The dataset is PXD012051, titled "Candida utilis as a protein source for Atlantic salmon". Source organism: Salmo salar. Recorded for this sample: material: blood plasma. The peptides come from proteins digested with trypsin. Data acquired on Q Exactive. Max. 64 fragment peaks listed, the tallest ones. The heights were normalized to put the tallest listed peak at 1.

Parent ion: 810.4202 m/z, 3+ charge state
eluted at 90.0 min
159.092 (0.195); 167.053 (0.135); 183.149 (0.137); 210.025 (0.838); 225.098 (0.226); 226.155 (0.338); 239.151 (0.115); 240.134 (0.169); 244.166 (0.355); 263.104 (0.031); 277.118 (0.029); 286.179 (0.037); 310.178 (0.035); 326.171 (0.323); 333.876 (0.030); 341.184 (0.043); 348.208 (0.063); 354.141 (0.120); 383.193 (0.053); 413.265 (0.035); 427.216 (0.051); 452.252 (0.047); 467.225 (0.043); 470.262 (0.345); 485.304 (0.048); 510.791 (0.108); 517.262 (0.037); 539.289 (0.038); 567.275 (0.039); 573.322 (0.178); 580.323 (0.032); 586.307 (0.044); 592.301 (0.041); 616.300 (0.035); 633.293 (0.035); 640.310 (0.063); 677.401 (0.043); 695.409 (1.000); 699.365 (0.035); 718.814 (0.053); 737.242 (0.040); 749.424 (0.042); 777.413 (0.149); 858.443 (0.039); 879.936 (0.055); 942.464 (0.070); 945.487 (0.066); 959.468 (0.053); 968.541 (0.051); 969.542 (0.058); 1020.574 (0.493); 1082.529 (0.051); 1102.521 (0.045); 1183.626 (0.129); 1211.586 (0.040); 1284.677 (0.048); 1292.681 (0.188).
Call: QKFETPLDWTYPLDPKPEPK (probable, 90%)
PTMs: none; Calculated monoisotopic mass: 2428.2315 Da; Matched intensity: 55%; Bonds covered: 6 of 19; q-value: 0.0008; Species: Salmo salar; Residues whose order the peaks leave open: Q1-W9, P12-D14, P15-K16, P17-E18, P19-K20
Peaks accounted for: imm W at 159.092, y(2)-H2O at 226.155, b(2)-H2O at 239.151, b(2)-NH3 at 240.134, y(2) at 244.166, FE internal at 277.118, PLD internal at 326.171, DPK internal at 341.184, y(6)++ at 348.208, TPLD internal at 427.216, y(4)-H2O at 452.252, y(4) at 470.262, y(9)++ at 510.791, y(6)-H2O at 677.401, y(6) at 695.409, b(8)-NH3 at 942.464, y(9) at 1020.574, y(10) at 1183.626, y(11) at 1284.677